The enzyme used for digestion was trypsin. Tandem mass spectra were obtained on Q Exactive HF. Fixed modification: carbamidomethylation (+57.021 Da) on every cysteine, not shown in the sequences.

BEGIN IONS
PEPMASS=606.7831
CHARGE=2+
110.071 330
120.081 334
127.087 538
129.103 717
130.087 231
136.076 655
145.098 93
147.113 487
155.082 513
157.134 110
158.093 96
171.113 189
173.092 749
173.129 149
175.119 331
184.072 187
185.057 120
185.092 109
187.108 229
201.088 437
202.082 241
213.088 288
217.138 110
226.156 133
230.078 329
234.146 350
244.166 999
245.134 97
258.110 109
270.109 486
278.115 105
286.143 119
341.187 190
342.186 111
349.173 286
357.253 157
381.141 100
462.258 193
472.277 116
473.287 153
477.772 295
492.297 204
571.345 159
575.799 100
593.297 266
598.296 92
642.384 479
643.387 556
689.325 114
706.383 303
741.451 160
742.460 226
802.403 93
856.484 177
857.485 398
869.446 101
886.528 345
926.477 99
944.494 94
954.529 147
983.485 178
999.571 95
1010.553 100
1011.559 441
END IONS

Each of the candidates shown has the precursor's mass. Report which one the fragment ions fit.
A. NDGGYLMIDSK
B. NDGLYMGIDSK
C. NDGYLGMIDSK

Choose A, NDGGYLMIDSK. The b and y ion matches total 10 for A, 7 for B and 8 for C.

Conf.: confident, 99%
Peaks accounted for: y1-H2O at 129.10; y1-NH3 at 130.09; Imm-Y at 136.08; y1 at 147.11; a2 at 202.08; b2 at 230.08; y2 at 234.15; internal GGY at 278.12; y3 at 349.17; y4 at 462.26; y5 at 593.30; y6 at 706.38; y7 at 869.45; y8 at 926.48; y9 at 983.49